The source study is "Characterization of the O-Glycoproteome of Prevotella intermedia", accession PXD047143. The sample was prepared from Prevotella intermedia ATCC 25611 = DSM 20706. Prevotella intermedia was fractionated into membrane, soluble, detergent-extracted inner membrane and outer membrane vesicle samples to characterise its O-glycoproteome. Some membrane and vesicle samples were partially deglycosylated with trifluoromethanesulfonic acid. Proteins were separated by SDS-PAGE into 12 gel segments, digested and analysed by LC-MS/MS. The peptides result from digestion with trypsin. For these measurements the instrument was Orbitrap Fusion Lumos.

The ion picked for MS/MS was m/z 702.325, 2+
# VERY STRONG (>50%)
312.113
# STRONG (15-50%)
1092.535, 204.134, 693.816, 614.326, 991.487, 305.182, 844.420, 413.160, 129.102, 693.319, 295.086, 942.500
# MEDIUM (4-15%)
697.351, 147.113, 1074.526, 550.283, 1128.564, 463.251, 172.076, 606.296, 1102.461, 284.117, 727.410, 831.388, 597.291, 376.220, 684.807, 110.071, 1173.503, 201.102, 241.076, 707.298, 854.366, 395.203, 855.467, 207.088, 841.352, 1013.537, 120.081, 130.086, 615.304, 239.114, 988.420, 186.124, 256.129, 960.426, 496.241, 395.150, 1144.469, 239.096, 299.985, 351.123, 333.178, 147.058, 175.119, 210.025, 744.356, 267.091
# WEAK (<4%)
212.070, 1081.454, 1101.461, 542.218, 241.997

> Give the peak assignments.
y1 147.113; y2 204.134; y3 305.182; y4 376.220; y5 463.251; y6 550.283; y7 697.351; y8 844.420; y9 991.487; y10 1092.535; y11++ 615.304; b2 312.113; b3 413.160; b5 707.298; b6 854.366; y1-H2O 129.102; y1-NH3 130.086; y2-H2O 186.124; y10-H2O 1074.526; y11-H2O++ 606.296; b3-H2O 395.150; b4-H2O 542.218; b9-H2O 1081.454; a1 147.058; a2 284.117; precursor-H2O++ 693.319; precursor-NH3++ 693.816; internal HT 239.114; H immonium 110.071; F immonium 120.081

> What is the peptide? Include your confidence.
C[Propionamide]HTFFFSSATGK (fairly high, 90%)

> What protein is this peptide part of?
Lipoprotein (CTI18_07715, A0A2G8ICN9), residues 114 to 125; it is shared, with other genes numbering 10.

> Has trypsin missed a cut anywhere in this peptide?
No.